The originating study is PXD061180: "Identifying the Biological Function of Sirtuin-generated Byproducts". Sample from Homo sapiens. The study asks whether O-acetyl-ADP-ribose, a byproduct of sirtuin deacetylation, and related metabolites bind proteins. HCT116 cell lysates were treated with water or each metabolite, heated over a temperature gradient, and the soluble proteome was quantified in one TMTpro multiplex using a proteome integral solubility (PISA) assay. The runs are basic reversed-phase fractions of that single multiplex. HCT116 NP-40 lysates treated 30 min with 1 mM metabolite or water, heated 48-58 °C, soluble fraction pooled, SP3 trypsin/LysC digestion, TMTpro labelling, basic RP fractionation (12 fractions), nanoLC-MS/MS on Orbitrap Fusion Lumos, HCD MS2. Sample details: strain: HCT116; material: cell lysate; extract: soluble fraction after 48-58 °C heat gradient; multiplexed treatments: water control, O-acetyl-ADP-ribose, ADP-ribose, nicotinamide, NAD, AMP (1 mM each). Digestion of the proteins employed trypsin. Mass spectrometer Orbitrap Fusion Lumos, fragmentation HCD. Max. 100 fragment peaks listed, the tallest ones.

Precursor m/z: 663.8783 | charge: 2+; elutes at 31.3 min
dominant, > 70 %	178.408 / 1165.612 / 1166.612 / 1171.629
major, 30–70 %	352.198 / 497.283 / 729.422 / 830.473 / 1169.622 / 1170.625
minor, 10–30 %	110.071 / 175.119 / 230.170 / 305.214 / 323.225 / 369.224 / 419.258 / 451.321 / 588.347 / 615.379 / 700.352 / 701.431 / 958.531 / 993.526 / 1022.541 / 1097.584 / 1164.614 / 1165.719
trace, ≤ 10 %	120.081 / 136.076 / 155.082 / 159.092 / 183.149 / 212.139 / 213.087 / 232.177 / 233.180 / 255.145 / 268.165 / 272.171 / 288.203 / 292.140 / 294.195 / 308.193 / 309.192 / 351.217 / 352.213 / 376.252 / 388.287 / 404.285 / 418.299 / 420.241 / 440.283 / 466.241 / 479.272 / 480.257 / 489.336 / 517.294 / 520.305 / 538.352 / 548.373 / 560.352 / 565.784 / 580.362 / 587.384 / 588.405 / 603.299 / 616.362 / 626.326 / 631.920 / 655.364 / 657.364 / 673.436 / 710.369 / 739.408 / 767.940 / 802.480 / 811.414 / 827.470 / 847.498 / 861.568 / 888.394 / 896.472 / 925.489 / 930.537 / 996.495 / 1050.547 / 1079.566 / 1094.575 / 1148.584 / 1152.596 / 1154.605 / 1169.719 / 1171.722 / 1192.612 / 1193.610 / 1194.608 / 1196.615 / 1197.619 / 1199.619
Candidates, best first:
  (tmtpro)-PWLEQPPR (confident)
Formula: C56[13C]7H96N14[15N]2O15
Error: +0.3 ppm
From protein: Tectonin beta-propeller repeat-containing protein 2 (TECPR2, O15040)
Precursor neutral mass: 1325.742 Da
Order not shown by the fragments: none
Assigned peaks:
mz,ion
352.198,y3-NH3+
497.283,y4+
830.473,b4+
369.224,y3+
305.214,intact tag
958.531,b5+
701.431,b3+
588.347,b2+
175.119,y1+
255.145,y2-NH3+
925.489,y7+
626.326,y5+
159.092,imm. W
739.408,y6+
479.272,y4-H2O+
930.537,a5+
480.257,y4-NH3+
673.436,a3+
560.352,a2+
802.480,a4+
655.364,precursor-NH3++
272.171,y2+